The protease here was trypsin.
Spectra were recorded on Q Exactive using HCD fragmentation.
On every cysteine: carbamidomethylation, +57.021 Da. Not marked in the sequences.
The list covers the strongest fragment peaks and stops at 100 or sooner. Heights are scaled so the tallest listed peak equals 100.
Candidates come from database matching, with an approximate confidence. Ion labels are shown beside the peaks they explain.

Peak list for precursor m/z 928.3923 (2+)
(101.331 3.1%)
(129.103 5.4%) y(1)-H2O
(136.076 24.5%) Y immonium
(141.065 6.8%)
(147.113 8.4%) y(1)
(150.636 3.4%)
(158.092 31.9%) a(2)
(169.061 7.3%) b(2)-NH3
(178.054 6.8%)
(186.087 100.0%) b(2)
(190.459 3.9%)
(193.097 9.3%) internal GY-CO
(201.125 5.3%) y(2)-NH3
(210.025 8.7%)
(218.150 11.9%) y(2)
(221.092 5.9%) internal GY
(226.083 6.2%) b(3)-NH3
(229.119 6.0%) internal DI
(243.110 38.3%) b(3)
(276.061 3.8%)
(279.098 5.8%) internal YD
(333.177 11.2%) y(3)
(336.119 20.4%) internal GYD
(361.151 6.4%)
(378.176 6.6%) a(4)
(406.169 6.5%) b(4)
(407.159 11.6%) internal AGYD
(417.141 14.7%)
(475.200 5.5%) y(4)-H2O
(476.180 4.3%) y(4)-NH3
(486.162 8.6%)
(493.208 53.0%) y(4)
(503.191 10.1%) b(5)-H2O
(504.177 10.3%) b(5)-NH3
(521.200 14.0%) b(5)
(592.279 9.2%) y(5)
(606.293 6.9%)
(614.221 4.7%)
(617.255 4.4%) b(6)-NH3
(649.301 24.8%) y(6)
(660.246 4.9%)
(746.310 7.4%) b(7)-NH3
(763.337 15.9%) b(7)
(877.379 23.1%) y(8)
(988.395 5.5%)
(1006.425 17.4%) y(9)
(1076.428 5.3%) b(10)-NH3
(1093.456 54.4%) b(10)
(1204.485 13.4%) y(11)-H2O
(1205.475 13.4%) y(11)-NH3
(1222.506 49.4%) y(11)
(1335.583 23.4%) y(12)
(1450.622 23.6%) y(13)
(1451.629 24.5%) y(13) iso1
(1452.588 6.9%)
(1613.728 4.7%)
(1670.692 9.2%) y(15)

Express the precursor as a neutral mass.
It comes to 1854.770 Da, via (m/z − 1.00728) × 2.

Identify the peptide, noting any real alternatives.
NAGYDIESENNGVCDAK
Estimated probability: 99%

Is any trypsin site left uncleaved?
Zero.

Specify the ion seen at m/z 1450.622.
Peak m/z 1450.622 -> y(13): the last 13 residues (DIESENNGVCDAK), charge 1+.